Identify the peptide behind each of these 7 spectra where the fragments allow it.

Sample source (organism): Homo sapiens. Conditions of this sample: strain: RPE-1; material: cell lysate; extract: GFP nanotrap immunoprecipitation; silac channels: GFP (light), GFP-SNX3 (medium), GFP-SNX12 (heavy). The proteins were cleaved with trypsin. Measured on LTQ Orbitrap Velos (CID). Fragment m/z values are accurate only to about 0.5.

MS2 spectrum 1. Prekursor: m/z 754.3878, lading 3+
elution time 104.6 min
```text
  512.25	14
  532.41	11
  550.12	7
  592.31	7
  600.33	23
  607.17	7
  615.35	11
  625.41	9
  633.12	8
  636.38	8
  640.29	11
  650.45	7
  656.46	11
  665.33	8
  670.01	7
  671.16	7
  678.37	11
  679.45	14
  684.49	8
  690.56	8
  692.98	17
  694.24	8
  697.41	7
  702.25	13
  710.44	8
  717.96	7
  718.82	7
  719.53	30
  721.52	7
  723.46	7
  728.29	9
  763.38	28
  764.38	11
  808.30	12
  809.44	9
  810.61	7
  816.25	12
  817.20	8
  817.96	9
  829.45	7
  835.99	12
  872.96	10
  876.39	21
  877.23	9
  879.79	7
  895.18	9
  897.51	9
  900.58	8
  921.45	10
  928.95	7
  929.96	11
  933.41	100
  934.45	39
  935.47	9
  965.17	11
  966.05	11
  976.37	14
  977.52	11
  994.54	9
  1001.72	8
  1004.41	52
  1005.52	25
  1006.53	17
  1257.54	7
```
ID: IK(+8)DFLQGSSC(cam)IAGIYNETTK(+8) (99%)
Calculated monoisotopic mass: 2260.1380 Da
Species: Homo sapiens
Precursor neutral mass: 2260.142 Da
Peaks accounted for:
- 600.33: y5
- 763.38: y6
- 876.39: y7
- 933.41: y8
- 1004.41: y9
- 512.25: b4
- 625.41: b5
- 897.51: b8
- 1257.54: b11
- 665.33: b12(2+)
- 684.49: b13-18(2+)
- 994.54: b18-18(2+)
- 764.38: y6+i
- 877.23: y7+i
- 934.45: y8+i
- 1005.52: y9+i

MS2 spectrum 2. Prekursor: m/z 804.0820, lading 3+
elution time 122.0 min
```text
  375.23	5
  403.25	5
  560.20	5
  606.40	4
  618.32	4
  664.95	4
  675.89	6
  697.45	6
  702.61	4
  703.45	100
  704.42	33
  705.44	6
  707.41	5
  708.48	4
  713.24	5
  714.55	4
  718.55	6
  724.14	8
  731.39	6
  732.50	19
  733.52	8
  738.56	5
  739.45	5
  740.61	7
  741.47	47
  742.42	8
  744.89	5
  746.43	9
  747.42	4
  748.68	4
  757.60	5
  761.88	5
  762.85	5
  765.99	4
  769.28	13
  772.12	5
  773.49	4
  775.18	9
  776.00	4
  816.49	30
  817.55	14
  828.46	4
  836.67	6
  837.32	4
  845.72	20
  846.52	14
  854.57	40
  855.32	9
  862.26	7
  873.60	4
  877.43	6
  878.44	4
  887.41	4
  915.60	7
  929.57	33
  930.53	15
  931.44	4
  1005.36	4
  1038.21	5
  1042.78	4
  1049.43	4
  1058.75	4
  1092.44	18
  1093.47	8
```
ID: DR(+6)DNDSDDVESNLLLPAGIALR(+6) (90%)
Calculated monoisotopic mass: 2409.2175 Da
Species: Homo sapiens
Precursor neutral mass: 2409.224 Da
Peaks accounted for:
- 606.40: y6
- 703.45: y7
- 816.49: y8
- 929.57: y9
- 1042.78: y10
- 741.47: b13(2+)
- 854.57: b15(2+)
- 732.50: b13-18(2+)
- 845.72: b15-18(2+) or b15-17(2+)
- 704.42: y7+i
- 817.55: y8+i
- 930.53: y9+i

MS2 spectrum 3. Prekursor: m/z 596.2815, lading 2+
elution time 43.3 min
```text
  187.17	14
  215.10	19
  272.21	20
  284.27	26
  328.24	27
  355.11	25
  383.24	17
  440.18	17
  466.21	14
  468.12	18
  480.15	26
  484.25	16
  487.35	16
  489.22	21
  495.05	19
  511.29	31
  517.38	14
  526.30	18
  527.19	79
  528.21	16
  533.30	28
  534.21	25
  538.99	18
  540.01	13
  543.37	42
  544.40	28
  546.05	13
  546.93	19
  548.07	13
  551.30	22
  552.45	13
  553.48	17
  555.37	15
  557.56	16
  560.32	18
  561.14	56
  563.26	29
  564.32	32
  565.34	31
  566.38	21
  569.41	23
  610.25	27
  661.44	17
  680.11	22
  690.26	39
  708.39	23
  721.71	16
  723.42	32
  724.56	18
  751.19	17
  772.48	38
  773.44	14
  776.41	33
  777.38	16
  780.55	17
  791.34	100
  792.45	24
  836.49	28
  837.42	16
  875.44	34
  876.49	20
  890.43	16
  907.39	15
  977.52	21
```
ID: DVSVTVGM(ox)DSR(+10) (99%)
Calculated monoisotopic mass: 1190.5477 Da
Species: Homo sapiens
Precursor neutral mass: 1190.548 Da
Peaks accounted for:
- 272.21: y2
- 690.26: y6
- 791.34: y7
- 890.43: y8
- 977.52: y9
- 489.22: y9(2+)
- 538.99: y10(2+)
- 215.10: b2
- 383.24: b4-18
- 484.25: b5-18
- 187.17: a2
- 792.45: y7+i

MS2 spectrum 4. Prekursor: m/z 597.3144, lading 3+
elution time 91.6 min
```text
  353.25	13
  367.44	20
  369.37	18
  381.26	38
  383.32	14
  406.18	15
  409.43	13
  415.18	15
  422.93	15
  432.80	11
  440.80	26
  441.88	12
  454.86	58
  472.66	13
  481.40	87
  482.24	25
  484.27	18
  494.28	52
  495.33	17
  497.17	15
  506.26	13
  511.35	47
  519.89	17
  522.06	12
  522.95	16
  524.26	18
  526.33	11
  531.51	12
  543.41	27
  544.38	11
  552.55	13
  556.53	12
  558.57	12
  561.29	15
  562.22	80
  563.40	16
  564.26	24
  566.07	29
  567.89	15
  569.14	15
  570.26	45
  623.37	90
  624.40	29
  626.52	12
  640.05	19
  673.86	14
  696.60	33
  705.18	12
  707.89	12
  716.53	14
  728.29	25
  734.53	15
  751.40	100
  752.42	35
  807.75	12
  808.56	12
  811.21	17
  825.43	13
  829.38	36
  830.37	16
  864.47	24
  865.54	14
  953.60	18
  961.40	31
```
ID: SGHELGM(ox)TPLQELSLR(+6) (99%)
Calculated monoisotopic mass: 1788.9136 Da
Species: Homo sapiens
Precursor neutral mass: 1788.921 Da
Peaks accounted for:
- 381.26: y3
- 494.28: y4
- 623.37: y5
- 751.40: y6
- 864.47: y7
- 961.40: y8
- 481.40: y8(2+)
- 524.26: b5
- 728.29: b7
- 829.38: b8
- 415.18: b8(2+)
- 454.86: b9-18(2+)
- 511.35: b10-18(2+)
- 495.33: y4+i
- 624.40: y5+i
- 752.42: y6+i
- 830.37: b8+i
- 865.54: y7+i

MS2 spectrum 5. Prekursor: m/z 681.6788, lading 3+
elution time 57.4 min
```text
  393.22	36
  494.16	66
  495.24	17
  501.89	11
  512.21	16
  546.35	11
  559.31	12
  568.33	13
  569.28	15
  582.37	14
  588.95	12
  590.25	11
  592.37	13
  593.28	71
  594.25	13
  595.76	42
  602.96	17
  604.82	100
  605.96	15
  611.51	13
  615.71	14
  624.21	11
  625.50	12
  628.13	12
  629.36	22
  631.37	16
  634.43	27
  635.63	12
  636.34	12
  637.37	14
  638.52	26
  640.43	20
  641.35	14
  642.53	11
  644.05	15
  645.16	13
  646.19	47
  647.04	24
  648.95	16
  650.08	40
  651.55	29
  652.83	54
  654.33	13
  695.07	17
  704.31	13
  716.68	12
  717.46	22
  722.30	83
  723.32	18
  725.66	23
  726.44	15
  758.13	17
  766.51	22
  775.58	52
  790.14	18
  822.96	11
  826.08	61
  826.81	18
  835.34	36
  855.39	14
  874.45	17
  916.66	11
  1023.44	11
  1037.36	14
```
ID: TVQHQDSQVNALEVTPDR(+6) (99%)
Calculated monoisotopic mass: 2042.0124 Da
Species: Homo sapiens
Precursor neutral mass: 2042.015 Da
Peaks accounted for:
- 393.22: y3
- 494.16: y4
- 593.28: y5
- 722.30: y6
- 835.34: y7
- 624.21: y11(2+)
- 1023.44: b9
- 512.21: b9(2+)
- 569.28: b10(2+)
- 604.82: b11(2+)
- 775.58: b14(2+)
- 826.08: b15(2+)
- 874.45: b16(2+)
- 704.31: y6-18
- 595.76: b11-18(2+)
- 495.24: y4+i
- 723.32: y6+i

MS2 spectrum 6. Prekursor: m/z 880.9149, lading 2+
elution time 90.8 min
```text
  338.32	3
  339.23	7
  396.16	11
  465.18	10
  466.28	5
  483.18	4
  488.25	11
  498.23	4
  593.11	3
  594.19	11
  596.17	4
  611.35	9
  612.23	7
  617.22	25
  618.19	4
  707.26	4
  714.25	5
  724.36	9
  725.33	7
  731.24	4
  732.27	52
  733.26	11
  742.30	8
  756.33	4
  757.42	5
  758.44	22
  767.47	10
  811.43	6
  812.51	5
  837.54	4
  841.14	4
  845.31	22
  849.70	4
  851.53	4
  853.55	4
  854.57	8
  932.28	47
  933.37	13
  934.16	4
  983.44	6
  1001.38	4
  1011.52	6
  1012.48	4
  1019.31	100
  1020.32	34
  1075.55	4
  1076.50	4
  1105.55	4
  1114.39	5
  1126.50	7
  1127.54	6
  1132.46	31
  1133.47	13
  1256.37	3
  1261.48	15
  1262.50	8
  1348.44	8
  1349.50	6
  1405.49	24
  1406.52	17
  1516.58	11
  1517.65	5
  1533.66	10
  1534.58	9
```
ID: QVQGSEISSIDEFC(cam)R(+6) (99%)
Calculated monoisotopic mass: 1759.8142 Da
Species: Homo sapiens
Precursor neutral mass: 1759.815 Da
Peaks accounted for:
- 488.25: y3
- 617.22: y4
- 732.27: y5
- 845.31: y6
- 932.28: y7
- 1019.31: y8
- 1132.46: y9
- 1261.48: y10
- 1348.44: y11
- 1405.49: y12
- 1533.66: y13
- 767.47: y13(2+)
- 742.30: b7
- 1001.38: y8-18
- 1114.39: y9-18
- 1516.58: y13-17
- 758.44: y13-18(2+)
- 339.23: b3-17
- 396.16: b4-17
- 483.18: b5-17
- 611.35: b6-18
- 724.36: b7-18
- 811.43: b8-18
- 1011.52: b10-18
- 1126.50: b11-18
- 618.19: y4+i
- 733.26: y5+i
- 933.37: y7+i
- 1020.32: y8+i
- 1133.47: y9+i
- 1262.50: y10+i
- 1349.50: y11+i
- 1406.52: y12+i
- 1517.65: y13-17+i
- 1534.58: y13+i

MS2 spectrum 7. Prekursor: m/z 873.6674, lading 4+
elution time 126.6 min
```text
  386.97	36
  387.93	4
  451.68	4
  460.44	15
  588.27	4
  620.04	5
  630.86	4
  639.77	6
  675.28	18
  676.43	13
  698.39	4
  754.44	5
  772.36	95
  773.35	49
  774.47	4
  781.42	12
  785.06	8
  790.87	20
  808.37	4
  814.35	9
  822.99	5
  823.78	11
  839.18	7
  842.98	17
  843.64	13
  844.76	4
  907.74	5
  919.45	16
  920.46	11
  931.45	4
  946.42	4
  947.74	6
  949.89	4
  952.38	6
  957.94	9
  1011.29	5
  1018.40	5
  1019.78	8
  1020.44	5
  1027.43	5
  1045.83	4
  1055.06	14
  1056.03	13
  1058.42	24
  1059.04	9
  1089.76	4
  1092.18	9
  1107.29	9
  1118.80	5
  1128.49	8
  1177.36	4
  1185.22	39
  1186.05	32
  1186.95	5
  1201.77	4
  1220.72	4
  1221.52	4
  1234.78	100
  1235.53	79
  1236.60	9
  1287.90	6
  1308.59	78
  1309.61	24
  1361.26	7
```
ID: LTAAC(cam)FDRWDLPLSD(cam)MYTPYVFPSENGLR (30%); alternatively LTAAC(cam)FDRWDLPLSDM(cam)YTPYVFPSENGLR (5%); alternatively something unlisted (65%)
Same sequence; the site is what is uncertain.
Precursor neutral mass: 3490.640 Da
Peaks accounted for (top candidate):
- 588.27: y5
- 675.28: y6
- 772.36: y7
- 386.97: y7(2+)
- 919.45: y8
- 460.44: y8(2+)
- 1018.40: y9
- 639.77: y11(2+)
- 1128.49: y19(2+)
- 823.78: b14(2+)
- 1107.29: b18(2+)
- 754.44: y7-18
- 957.94: y16-18(2+)
- 773.35: y7+i
- 920.46: y8+i